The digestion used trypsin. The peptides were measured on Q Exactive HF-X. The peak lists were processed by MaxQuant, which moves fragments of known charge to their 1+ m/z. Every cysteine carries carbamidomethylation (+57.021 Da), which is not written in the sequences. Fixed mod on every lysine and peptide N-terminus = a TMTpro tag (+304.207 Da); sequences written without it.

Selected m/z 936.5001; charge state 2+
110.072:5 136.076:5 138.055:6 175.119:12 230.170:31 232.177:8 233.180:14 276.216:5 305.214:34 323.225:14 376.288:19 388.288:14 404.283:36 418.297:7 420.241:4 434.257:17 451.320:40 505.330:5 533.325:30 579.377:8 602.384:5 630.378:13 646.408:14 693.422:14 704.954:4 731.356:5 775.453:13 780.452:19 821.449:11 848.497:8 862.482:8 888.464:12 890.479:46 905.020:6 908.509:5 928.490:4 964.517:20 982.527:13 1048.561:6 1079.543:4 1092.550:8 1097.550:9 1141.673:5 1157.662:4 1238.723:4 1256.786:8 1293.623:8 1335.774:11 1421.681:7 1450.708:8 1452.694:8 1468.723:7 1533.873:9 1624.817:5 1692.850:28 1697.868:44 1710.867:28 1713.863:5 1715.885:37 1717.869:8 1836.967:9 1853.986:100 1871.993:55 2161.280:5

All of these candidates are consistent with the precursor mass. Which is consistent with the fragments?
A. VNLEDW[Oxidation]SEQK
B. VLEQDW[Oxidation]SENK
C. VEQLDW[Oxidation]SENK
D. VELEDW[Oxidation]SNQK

Which one? D, VELEDW[Oxidation]SNQK.

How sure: 0.90
Marked peaks: 305.21 (whole tag); 376.29 (a1); 404.28 (b1); 451.32 (y1); 505.33 (a2); 533.33 (b2); 579.38 (y2); 646.41 (b3); 693.42 (y3); 775.45 (b4); 780.45 (y4); 862.48 (a5); 890.48 (b5); 964.52 (y5-H2O); 982.53 (y5); 1079.54 (y6-H2O); 1092.55 (b6); 1097.55 (y6); 1293.62 (b8); 1421.68 (b9); 1450.71 (y9-H2O); 1468.72 (y9); 1871.99 (prec)